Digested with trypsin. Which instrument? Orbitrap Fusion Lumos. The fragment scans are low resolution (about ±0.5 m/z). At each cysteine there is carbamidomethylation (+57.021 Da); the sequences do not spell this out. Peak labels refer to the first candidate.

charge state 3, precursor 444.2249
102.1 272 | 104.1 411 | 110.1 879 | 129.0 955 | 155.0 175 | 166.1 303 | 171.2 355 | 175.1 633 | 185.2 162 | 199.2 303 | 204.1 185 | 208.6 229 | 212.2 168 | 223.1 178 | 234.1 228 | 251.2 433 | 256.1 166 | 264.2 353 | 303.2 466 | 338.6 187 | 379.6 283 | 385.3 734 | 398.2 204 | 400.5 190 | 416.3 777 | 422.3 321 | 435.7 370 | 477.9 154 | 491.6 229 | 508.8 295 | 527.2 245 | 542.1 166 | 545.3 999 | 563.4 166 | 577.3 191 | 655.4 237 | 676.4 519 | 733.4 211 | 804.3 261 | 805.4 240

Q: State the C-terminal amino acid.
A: Arginine [R].

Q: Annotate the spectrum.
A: 104.1 = imm. M | 110.1 = imm. H | 175.1 = y1 | 208.6 = y3^2 | 223.1 = a2 | 251.2 = b2 | 303.2 = y2 | 338.6 = y5^2 | 398.2 = b3 | 416.3 = y3 | 545.3 = y4 | 655.4 = b5 | 676.4 = y5

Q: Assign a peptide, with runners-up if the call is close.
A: IHM(+15.99)QEMELKR
Match confidence: 0.99